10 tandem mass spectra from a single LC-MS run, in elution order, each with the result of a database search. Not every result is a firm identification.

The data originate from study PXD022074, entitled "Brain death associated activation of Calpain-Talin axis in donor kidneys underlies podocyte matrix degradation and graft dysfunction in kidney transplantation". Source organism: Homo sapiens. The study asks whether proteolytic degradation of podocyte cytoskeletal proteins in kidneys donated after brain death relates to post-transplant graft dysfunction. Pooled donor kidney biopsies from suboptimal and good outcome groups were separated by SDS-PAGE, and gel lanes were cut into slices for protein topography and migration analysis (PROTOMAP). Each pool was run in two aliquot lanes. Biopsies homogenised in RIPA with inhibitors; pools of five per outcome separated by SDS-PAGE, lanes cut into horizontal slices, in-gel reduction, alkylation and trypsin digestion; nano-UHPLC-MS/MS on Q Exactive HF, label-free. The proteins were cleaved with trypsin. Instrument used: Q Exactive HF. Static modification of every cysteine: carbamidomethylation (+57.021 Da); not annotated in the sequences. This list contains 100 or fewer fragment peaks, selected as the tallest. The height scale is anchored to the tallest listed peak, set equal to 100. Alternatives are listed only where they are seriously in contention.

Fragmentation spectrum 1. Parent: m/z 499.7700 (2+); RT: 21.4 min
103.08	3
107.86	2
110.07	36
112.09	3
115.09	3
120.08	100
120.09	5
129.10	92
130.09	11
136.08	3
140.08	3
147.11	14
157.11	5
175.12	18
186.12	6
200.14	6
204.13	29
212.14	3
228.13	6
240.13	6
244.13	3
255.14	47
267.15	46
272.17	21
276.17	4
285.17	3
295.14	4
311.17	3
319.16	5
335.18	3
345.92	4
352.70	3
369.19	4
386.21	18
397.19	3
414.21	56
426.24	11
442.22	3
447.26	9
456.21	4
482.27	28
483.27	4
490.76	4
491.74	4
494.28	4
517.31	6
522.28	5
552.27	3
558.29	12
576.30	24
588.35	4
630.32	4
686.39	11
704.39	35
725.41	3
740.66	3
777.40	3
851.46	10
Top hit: FFKEKDGK, 0.99
Mass error: +2.2 ppm | Bond coverage: 7 of 7 | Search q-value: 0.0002 | Protein: Golgi resident protein GCP60 (ACBD3, Q9H3P7) | Location: 93-100
Peak labels: 147.11 is y(1)+ | 204.13 is y(2)+ | 319.16 is y(3)+ | 447.26 is y(4)+ | 576.30 is y(5)+ | 704.39 is y(6)+ | 352.70 is y(6)++ | 851.46 is y(7)+ | 426.24 is y(7)++ | 295.14 is b(2)+ | 129.10 is y(1)-H2O+ | 130.09 is y(1)-NH3+ | 186.12 is y(2)-H2O+ | 558.29 is y(5)-H2O+ | 686.39 is y(6)-H2O+ | 777.40 is b(6)-H2O+ | 267.15 is a(2)+ | 490.76 is p-H2O++ | 244.13 is KD internal | 276.17 is FK internal | 120.08 is immonium F
Likely co-fragmented peptide: RVEHHDHAVVSGR (3+), giving 175.12 is y(1)+ | 517.31 is y(5)+ | 522.28 is b(4)+ | 588.35 is y(6)+ | 725.41 is y(7)+

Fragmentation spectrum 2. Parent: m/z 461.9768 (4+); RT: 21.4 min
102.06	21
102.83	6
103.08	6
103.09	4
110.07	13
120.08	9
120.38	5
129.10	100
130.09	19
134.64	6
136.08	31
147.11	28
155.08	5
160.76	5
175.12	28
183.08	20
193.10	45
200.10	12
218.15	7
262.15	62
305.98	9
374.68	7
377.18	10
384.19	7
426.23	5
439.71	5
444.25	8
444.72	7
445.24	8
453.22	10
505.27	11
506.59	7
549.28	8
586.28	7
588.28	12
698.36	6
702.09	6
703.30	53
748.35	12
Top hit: AQEANRLNAENEKDSR, 0.90
Mass error: +0.4 ppm | Bond coverage: 6 of 15 | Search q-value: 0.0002 | Protein: Autophagy-related protein 16-1 (ATG16L1, Q676U5) | Location: 199-214
Peak labels: 175.12 is y(1)+ | 262.15 is y(2)+ | 377.18 is y(3)+ | 505.27 is y(4)+ | 748.35 is y(6)+ | 374.68 is y(6)++ | 200.10 is b(2)+ | 183.08 is b(2)-NH3+ | 102.06 is immonium E

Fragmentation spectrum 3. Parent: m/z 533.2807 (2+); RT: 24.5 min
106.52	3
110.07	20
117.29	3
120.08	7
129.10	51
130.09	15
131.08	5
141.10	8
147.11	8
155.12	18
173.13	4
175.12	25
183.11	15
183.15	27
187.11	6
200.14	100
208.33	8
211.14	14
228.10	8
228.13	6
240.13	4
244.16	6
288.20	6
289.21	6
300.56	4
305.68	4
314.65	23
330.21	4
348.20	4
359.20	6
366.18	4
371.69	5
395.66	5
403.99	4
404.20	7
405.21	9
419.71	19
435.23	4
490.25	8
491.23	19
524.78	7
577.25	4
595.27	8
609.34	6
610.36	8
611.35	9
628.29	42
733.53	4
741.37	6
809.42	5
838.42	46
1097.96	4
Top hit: NIPIHSCPK, 0.99
Mass error: +3.0 ppm | Bond coverage: 7 of 8 | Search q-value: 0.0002 | Protein: Optineurin (OPTN, Q96CV9) | Location: 549-557
Peak labels: 147.11 is y(1)+ | 244.16 is y(2)+ | 404.20 is y(3)+ | 491.23 is y(4)+ | 628.29 is y(5)+ | 314.65 is y(5)++ | 741.37 is y(6)+ | 838.42 is y(7)+ | 419.71 is y(7)++ | 228.13 is b(2)+ | 129.10 is y(1)-H2O+ | 130.09 is y(1)-NH3+ | 200.14 is a(2)+ | 183.15 is IP-CO internal | 211.14 is IP internal | 348.20 is PIH internal | 435.23 is PIHS internal | 595.27 is PIHSC internal | 110.07 is immonium H

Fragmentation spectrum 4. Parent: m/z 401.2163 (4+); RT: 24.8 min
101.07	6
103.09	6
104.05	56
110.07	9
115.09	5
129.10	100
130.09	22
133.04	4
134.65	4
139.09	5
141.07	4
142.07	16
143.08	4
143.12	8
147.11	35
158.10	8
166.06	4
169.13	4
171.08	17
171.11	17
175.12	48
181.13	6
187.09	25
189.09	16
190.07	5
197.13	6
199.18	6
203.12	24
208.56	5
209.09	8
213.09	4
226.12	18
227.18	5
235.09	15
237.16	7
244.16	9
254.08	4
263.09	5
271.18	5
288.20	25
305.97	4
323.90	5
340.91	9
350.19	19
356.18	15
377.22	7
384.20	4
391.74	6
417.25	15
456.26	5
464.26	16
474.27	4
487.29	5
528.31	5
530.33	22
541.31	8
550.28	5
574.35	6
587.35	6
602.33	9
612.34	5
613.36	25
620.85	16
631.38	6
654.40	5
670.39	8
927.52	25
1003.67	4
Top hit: MMVANKPDKIQQAK, 0.99
Mass error: -4.3 ppm | Bond coverage: 7 of 13 | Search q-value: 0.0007 | Protein: Sorting nexin-2 (SNX2, O60749) | Location: 434-447
Peak labels: 147.11 is y(1)+ | 474.27 is y(4)+ | 587.35 is y(5)+ | 927.52 is y(8)+ | 464.26 is y(8)++ | 528.31 is y(9)++ | 620.85 is y(11)++ | 670.39 is y(12)++ | 263.09 is b(2)+ | 129.10 is y(1)-H2O+ | 130.09 is y(1)-NH3+ | 456.26 is y(4)-H2O+ | 612.34 is y(11)-NH3++ | 235.09 is a(2)+ | 101.07 is immonium Q | 104.05 is immonium M

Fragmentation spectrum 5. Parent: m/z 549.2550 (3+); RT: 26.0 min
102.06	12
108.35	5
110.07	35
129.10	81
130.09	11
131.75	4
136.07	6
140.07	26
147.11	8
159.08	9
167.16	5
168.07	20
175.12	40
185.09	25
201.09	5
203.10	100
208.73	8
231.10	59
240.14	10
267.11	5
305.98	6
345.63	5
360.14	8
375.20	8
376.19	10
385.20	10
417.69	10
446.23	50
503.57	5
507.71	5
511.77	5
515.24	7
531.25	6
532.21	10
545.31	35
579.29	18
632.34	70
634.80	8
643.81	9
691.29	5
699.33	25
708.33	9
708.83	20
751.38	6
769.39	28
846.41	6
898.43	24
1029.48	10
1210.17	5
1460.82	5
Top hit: TEEEKMEHSVAAER, 0.99
Mass error: +1.1 ppm | Bond coverage: 11 of 13 | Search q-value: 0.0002 | Protein: Acyl-coenzyme A thioesterase 11 (ACOT11, Q8WXI4) | Location: 167-180
Peak labels: 175.12 is y(1)+ | 375.20 is y(3)+ | 446.23 is y(4)+ | 545.31 is y(5)+ | 632.34 is y(6)+ | 769.39 is y(7)+ | 385.20 is y(7)++ | 898.43 is y(8)+ | 1029.48 is y(9)+ | 515.24 is y(9)++ | 579.29 is y(10)++ | 643.81 is y(11)++ | 708.33 is y(12)++ | 231.10 is b(2)+ | 360.14 is b(3)+ | 507.71 is b(8)++ | 751.38 is y(7)-H2O+ | 376.19 is y(7)-H2O++ | 634.80 is y(11)-H2O++ | 699.33 is y(12)-H2O++ | 203.10 is a(2)+ | 201.09 is AE internal | 267.11 is EH internal | 102.06 is immonium E | 110.07 is immonium H

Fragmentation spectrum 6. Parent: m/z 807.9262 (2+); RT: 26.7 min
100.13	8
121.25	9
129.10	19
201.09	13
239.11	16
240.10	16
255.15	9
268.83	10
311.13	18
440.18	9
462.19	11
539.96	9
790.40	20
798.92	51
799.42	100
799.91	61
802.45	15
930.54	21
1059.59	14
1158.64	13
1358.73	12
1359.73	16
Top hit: QQAEVEKQTSLTPR, 0.90
Mass error: +0.3 ppm | Bond coverage: 5 of 13 | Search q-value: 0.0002 | Protein: ATP-dependent clpX-like chaperone, mitochondrial (CLPX, O76031) | Location: 211-224
Peak labels: 802.45 is y(7)+ | 930.54 is y(8)+ | 1059.59 is y(9)+ | 1158.64 is y(10)+ | 1358.73 is y(12)+ | 255.15 is y(2)-NH3+ | 239.11 is b(2)-H2O+ | 240.10 is b(2)-NH3+ | 311.13 is b(3)-NH3+ | 440.18 is b(4)-NH3+ | 798.92 is p-H2O++ | 799.42 is p-NH3++ | 201.09 is AE internal | 1359.73 is y(12)+ isotope

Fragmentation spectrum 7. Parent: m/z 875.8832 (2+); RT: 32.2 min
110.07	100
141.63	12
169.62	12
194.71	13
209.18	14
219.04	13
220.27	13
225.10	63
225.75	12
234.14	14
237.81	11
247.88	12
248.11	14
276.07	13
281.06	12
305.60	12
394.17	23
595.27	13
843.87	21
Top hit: HSAGELQQM[Oxidation]MVECSK, 0.45; alternatively HSAGELQQMM[Oxidation]VECSK, 0.45
Too few site-determining ions to place the modification firmly.
Protein: Carnitine O-palmitoyltransferase 2, mitochondrial (CPT2, P23786) | Location: 523-537
Peak labels for the leading candidate: 234.14 is y(2)+ | 394.17 is y(3)+ | 225.10 is b(2)+ | 595.27 is b(6)+ | 110.07 is immonium H

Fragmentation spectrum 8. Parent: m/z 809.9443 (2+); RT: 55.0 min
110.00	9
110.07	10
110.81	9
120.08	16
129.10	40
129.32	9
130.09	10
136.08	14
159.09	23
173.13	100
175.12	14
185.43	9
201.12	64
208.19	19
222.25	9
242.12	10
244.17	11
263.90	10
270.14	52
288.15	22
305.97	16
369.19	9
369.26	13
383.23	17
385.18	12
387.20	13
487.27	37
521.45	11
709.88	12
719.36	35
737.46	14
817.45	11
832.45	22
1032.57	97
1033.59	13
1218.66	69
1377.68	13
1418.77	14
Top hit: TVSLWSLINSNKEK, 0.90
Mass error: +0.9 ppm | Bond coverage: 6 of 13 | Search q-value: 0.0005 | Protein: Myotubularin (MTM1, Q13496) | Location: 495-508
Peak labels: 719.36 is y(6)+ | 832.45 is y(7)+ | 1032.57 is y(9)+ | 1218.66 is y(10)+ | 1418.77 is y(12)+ | 709.88 is y(12)++ | 201.12 is b(2)+ | 288.15 is b(3)+ | 129.10 is y(1)-H2O+ | 130.09 is y(1)-NH3+ | 270.14 is b(3)-H2O+ | 383.23 is b(4)-H2O+ | 173.13 is a(2)+ | 369.19 is SLW-H2O internal | 387.20 is SLW internal | 159.09 is immonium W

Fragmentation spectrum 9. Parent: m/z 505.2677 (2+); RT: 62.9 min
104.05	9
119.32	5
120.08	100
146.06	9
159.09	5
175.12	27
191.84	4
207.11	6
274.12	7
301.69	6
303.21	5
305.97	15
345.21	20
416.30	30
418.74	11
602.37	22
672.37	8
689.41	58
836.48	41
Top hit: [Acetyl]-MFSWLKR, 0.99
Mass error: -0.7 ppm | Bond coverage: 6 of 6 | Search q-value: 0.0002 | Protein: EH domain-containing protein 2 (EHD2, Q9NZN4) | Location: 1-7
Peak labels: 175.12 is y(1)+ | 303.21 is y(2)+ | 416.30 is y(3)+ | 602.37 is y(4)+ | 301.69 is y(4)++ | 689.41 is y(5)+ | 345.21 is y(5)++ | 836.48 is y(6)+ | 418.74 is y(6)++ | 146.06 is a(1)+ | 274.12 is SW internal | 104.05 is immonium M | 120.08 is immonium F | 159.09 is immonium W

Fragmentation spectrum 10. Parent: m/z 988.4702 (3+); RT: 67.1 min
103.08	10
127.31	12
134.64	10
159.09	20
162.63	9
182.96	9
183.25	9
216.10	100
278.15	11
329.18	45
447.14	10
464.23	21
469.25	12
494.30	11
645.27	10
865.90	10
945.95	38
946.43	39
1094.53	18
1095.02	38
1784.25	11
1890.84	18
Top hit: TNLAMMNPSLPGWKVECVGDDIAWMK, 0.60
Peak labels: 278.15 is y(2)+ | 464.23 is y(3)+ | 945.95 is y(16)++ | 1094.53 is y(19)++ | 216.10 is b(2)+ | 329.18 is b(3)+ | 645.27 is b(6)-NH3+ | 469.25 is PGWK internal | 159.09 is immonium W